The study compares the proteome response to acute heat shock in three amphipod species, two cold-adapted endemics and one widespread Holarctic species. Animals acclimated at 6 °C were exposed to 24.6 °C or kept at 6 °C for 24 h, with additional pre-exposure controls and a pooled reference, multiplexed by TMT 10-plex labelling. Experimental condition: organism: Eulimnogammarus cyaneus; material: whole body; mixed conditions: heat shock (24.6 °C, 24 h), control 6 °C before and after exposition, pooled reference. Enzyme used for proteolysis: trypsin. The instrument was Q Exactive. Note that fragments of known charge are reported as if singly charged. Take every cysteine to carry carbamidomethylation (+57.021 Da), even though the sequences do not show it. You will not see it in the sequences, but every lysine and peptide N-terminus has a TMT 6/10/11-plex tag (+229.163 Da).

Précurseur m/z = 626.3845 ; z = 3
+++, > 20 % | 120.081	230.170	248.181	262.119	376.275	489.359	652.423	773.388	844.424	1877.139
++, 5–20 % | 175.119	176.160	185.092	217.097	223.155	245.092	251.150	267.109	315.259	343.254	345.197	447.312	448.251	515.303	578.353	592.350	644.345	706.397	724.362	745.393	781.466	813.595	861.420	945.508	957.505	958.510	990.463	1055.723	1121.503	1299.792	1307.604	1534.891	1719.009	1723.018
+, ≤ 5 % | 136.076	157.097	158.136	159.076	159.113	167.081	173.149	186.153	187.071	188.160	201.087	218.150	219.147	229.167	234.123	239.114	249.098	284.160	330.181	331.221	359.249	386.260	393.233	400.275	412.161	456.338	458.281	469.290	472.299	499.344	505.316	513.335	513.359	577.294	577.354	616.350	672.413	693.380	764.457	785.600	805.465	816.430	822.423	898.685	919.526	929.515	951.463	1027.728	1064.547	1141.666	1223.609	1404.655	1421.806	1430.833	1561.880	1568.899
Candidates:
1) LIKLEEDMAK, 50%
2) IIKLEEDMAK, 50%
The sequence fits with Ile and with Leu.
Neutral mass: 1876.132 Da
Fragment annotation for the leading candidate: {"376.275": "y_1", "230.170": "intact tag", "1877.139": "precursor", "1299.792": "b_7", "578.353": "y_3", "343.254": "b_1", "315.259": "a_1", "447.312": "y_2", "1534.891": "y_9", "813.595": "b_3", "1055.723": "b_5", "456.338": "b_2", "1064.547": "y_7", "951.463": "y_6", "693.380": "y_4", "822.423": "y_5", "359.249": "y_1-NH3", "1430.833": "b_8", "1421.806": "y_8", "785.600": "a_3", "1027.728": "a_5"}